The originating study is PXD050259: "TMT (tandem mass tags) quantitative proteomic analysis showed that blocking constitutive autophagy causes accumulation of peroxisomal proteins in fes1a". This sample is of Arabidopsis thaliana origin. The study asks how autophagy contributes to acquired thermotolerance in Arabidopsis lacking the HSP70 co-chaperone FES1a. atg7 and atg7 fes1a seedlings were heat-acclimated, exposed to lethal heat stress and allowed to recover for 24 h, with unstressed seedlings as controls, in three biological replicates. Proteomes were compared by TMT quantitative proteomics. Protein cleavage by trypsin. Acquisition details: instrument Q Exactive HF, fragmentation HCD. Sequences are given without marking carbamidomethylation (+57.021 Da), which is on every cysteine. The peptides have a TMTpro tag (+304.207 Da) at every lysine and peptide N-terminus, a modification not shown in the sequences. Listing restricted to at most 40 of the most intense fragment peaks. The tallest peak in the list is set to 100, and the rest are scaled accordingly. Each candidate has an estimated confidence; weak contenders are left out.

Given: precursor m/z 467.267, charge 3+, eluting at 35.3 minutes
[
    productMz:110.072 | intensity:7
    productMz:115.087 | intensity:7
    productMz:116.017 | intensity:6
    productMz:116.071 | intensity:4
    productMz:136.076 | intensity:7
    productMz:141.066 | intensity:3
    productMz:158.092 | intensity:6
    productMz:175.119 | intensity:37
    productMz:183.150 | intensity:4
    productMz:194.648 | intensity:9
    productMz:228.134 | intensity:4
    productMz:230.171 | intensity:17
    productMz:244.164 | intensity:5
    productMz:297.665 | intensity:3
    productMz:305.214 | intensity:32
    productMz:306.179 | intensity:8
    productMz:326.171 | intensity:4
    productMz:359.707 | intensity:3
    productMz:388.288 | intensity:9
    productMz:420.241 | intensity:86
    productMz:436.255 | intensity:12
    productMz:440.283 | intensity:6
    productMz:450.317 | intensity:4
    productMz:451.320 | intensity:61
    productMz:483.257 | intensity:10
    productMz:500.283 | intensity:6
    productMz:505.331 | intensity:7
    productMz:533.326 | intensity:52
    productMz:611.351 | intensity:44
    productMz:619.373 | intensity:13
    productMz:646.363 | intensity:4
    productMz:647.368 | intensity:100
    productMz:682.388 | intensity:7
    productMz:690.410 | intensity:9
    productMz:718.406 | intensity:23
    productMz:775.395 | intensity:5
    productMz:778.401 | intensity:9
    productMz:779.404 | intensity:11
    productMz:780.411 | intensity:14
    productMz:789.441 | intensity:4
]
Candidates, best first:
  DLNAACK: 0.99
Chemical formula: C47[13C]14H104N12[15N]4O18S | Theoretical neutral mass: 1398.7786 Da | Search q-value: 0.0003
Ion assignments:
228.134	internal LN
297.665	y2-NH3(2+)
305.214	cleaved tag
306.179	y2(2+)
420.241	b1
451.320	y1
505.331	a2
533.326	b2
611.351	y2
619.373	a3
647.368	b3
682.388	y3
690.410	a4
718.406	b4
789.441	b5